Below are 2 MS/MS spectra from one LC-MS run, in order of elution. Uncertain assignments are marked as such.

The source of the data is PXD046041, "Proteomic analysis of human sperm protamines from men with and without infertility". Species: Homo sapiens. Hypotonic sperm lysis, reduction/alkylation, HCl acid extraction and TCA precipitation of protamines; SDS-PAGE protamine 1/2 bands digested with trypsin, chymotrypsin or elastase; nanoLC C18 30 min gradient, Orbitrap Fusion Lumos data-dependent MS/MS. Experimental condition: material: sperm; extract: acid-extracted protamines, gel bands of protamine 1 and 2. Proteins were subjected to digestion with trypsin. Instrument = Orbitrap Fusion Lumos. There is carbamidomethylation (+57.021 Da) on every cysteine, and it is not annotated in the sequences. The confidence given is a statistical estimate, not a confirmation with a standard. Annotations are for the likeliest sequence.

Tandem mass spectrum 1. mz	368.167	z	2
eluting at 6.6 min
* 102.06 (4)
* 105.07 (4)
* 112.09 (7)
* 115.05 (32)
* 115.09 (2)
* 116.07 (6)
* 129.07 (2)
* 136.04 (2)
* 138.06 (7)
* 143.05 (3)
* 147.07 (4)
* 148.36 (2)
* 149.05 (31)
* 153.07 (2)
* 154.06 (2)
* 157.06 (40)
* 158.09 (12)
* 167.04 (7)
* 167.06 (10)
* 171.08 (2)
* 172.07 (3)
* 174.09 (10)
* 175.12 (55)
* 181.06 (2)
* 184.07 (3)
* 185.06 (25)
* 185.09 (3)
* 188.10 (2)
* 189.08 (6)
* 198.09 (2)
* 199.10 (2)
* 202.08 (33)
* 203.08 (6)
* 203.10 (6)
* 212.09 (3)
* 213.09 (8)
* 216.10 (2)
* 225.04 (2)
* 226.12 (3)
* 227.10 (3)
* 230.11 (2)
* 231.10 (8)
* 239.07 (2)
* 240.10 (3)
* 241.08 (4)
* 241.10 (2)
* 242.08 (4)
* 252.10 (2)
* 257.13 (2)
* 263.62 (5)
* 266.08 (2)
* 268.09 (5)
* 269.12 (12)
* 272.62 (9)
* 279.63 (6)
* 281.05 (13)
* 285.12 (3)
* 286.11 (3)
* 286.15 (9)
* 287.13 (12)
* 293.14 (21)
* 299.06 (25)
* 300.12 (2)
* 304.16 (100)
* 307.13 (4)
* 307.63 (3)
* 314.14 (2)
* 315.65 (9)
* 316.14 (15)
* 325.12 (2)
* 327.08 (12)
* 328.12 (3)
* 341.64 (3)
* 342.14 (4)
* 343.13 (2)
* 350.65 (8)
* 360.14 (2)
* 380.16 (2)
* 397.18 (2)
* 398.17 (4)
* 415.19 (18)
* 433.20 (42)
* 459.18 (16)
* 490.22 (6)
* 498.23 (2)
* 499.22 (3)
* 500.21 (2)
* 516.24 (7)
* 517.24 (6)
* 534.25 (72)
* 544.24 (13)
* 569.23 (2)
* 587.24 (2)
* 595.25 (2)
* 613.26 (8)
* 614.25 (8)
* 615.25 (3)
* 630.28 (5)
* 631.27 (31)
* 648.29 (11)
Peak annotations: nothing assigned
Best match: no peptide assigned

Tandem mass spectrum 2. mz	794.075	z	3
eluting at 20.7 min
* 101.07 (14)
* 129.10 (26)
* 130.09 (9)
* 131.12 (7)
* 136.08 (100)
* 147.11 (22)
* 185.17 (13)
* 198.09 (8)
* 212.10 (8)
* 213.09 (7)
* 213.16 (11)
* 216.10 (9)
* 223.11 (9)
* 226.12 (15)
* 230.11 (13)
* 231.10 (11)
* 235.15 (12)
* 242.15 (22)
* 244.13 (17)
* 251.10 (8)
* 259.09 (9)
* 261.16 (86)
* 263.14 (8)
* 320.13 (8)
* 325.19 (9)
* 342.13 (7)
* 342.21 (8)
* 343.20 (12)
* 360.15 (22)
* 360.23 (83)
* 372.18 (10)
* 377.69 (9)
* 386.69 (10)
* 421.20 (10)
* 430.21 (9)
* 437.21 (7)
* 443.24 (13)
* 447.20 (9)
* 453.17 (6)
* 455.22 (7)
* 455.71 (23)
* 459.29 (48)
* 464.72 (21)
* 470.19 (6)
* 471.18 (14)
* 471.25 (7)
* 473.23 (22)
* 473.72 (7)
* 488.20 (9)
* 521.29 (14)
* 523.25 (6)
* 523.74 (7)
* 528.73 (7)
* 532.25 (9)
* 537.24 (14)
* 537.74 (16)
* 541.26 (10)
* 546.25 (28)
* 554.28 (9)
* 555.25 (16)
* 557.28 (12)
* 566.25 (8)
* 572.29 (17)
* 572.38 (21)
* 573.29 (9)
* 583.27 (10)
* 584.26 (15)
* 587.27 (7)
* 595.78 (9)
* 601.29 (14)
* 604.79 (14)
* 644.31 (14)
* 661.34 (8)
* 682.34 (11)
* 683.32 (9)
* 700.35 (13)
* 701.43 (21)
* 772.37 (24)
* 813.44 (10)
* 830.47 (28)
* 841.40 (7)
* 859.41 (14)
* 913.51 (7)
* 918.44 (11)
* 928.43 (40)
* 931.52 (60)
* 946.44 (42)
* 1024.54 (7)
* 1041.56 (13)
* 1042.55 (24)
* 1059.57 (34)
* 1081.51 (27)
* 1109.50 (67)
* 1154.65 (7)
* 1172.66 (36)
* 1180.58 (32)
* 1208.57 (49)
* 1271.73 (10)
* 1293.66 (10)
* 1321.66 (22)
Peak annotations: y1 +K = 147.11 | y2 +N = 261.16 | y3 +V = 360.23 | y4 +V = 459.29 | y5 +L = 572.38 | y7 +EE = 830.47 | y8 +T = 931.52 | y9 +Q = 1059.57 | y10 +L = 1172.66 | y11 +V = 1271.73 | b4 = 443.24 | b6 +GG = 557.28 | b7 +S = 644.31 | b8 +Q = 772.37 | b8^2 = 386.69 | b9 +S = 859.41 | b9^2 = 430.21 | b10 +S = 946.44 | b10^2 = 473.72 | b11 +Y = 1109.50 | b11^2 = 555.25 | b12 +V = 1208.57 | b12^2 = 604.79 | b13 +L = 1321.66 | b13^2 = 661.34 | y1-H2O = 129.10 | y1-NH3 = 130.09 | y2-NH3 = 244.13 | y3-NH3 = 343.20 | y6-H2O^2 = 342.21 | y7-NH3 = 813.44 | y8-H2O = 913.51 | y9-H2O = 1041.56 | y9-NH3 = 1042.55 | y9-H2O^2 = 521.29 | y10-H2O = 1154.65 | b8-H2O^2 = 377.69 | b9-H2O = 841.40 | b9-H2O^2 = 421.20 | b10-H2O = 928.43 | b10-H2O^2 = 464.72 | b11-H2O^2 = 546.25 | b12-H2O^2 = 595.78 | a10 = 918.44 | a11 = 1081.51 | a12 = 1180.58 | a13 = 1293.66 | VL-CO internal = 185.17 | SQ-H2O internal = 198.09 | TQ-H2O internal = 212.10 | TE-H2O internal = 213.09 | VL internal = 213.16 | SQ internal = 216.10 | SY-CO internal = 223.11 | TQ internal = 230.11 | TE internal = 231.10 | YV-CO internal = 235.15 | LQ internal = 242.15 | SY internal = 251.10 | EE internal = 259.09 | YV internal = 263.14 | EEL internal = 372.18 | SSYV internal = 437.21 | EELV internal = 471.25 | TEEL internal = 473.23 | QTEE internal = 488.20 | Q immonium = 101.07 | Y immonium = 136.08
Best match: GRTQGGSQSSYVLQTEELVVNK
Estimated confidence: almost certain
Explained intensity: 80%
Source protein: Semenogelin-2 (SEMG2, Q02383)
Order not fixed by the main ion series: G1-Q4